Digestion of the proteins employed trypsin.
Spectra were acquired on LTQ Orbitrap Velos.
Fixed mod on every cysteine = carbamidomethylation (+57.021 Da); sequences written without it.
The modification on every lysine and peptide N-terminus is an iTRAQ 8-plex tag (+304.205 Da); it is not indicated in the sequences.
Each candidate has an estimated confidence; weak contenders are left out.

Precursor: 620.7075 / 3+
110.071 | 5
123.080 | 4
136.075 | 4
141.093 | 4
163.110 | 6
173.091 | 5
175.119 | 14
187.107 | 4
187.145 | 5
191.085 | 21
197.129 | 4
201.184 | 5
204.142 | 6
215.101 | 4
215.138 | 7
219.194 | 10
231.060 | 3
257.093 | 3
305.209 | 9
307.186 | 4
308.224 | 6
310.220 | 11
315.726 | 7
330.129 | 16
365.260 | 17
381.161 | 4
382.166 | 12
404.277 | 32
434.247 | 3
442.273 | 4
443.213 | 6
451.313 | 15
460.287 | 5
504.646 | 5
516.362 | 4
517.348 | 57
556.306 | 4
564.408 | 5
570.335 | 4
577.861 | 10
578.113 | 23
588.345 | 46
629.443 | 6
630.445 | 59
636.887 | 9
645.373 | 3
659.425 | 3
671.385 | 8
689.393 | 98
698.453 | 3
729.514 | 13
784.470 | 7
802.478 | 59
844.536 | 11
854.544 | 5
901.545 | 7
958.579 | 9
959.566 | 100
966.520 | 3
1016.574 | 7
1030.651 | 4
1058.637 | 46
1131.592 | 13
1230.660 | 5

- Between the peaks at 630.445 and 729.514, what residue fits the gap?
  The gap equals 99.069 and corresponds to valine (V), which has a residue mass of 99.068.

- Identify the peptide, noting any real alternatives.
  VLIVDDVITAGTAIR
Assignment confidence: very high

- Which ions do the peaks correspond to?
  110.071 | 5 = unknown
123.080 | 4 = unknown
136.075 | 4 = unknown
141.093 | 4 = unknown
163.110 | 6 = unknown
173.091 | 5 = internal-TA
175.119 | 14 = y1
187.107 | 4 = internal-VD-CO
187.145 | 5 = internal-IT-CO
191.085 | 21 = unknown
197.129 | 4 = internal-IT-H2O
201.184 | 5 = unknown
204.142 | 6 = unknown
215.101 | 4 = internal-VD
215.138 | 7 = internal-IT
219.194 | 10 = unknown
231.060 | 3 = internal-DD
257.093 | 3 = unknown
305.209 | 9 = whole tag
307.186 | 4 = unknown
308.224 | 6 = unknown
310.220 | 11 = unknown
315.726 | 7 = unknown
330.129 | 16 = internal-VDD
365.260 | 17 = unknown
381.161 | 4 = unknown
382.166 | 12 = unknown
404.277 | 32 = b1
434.247 | 3 = unknown
442.273 | 4 = y4-H2O
443.213 | 6 = internal-IVDD
451.313 | 15 = unknown
460.287 | 5 = y4
504.646 | 5 = unknown
516.362 | 4 = unknown
517.348 | 57 = unknown
556.306 | 4 = unknown
564.408 | 5 = unknown
570.335 | 4 = y6-H2O
577.861 | 10 = unknown
578.113 | 23 = unknown
588.345 | 46 = y6
629.443 | 6 = unknown
630.445 | 59 = b3
636.887 | 9 = unknown
645.373 | 3 = unknown
659.425 | 3 = unknown
671.385 | 8 = y7-H2O
689.393 | 98 = y7
698.453 | 3 = unknown
729.514 | 13 = b4
784.470 | 7 = y8-H2O
802.478 | 59 = y8
844.536 | 11 = b5
854.544 | 5 = unknown
901.545 | 7 = y9
958.579 | 9 = unknown
959.566 | 100 = b6
966.520 | 3 = unknown
1016.574 | 7 = y10
1030.651 | 4 = unknown
1058.637 | 46 = b7
1131.592 | 13 = y11
1230.660 | 5 = y12

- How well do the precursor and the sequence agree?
  Calculated m/z: 620.7084; error: -1.5 ppm.